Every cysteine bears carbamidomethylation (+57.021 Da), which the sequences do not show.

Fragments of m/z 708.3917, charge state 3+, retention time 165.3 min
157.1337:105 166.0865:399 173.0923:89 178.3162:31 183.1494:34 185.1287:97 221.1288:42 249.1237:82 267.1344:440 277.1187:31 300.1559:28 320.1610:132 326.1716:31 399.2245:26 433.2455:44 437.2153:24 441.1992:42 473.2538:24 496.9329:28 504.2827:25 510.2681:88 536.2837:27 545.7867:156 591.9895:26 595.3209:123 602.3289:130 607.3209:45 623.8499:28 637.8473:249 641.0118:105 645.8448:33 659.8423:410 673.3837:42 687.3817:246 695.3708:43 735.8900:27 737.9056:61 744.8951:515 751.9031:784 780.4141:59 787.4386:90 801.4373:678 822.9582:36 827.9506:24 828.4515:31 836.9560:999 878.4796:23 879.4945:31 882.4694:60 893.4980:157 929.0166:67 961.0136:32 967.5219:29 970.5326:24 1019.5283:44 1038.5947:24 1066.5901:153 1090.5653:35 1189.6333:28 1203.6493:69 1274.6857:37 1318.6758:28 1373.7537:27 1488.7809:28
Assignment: LAPLN(deam)DSRVVHAVEVALATF (85%)
Modifications: deamidation on N5; Calculated mass: 2122.1423 Da; Precursor mass error: +5.2 ppm; Intensity explained: 69%; From protein: Alpha-2-HS-glycoprotein (AHSG, P12763); Residues: 152-171; Neutral mass: 2122.153 Da; Stretches of unproven order: L1-A2, P3-V9
Ion assignments: a2 = 157.1337, y1 = 166.0865, internal AT = 173.0923, b2 = 185.1287, y2-18 = 249.1237, y2 = 267.1344, internal AVE = 300.1559, y3-18 = 320.1610, internal PLN(deam) = 326.1716, internal AVEV = 399.2245, y4-18 = 433.2455, internal HAVE = 437.2153, internal PLN(deam)D = 441.1992, y5-18 = 504.2827, b11^2 = 602.3289, b12^2 = 637.8473, b13^2 = 687.3817, b14^2 = 751.9031, b15^2 = 801.4373, b16-18^2 = 827.9506, b16-18^2+i = 828.4515, b16^2 = 836.9560, b17^2 = 893.4980, b18^2 = 929.0166, y18-18^2 = 961.0136, b9 = 967.5219, b19-18^2 = 970.5326, a10 = 1038.5947, b10 = 1066.5901, b11 = 1203.6493, b12 = 1274.6857, b13 = 1373.7537

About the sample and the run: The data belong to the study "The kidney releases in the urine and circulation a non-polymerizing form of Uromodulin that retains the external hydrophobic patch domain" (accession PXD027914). Organism of origin: Homo sapiens. Sample details: method: Orbitrap Fusion Lumos, chymotrypsin digest, EThcD. Protease used: chymotrypsin. The method of fragmentation was HCD.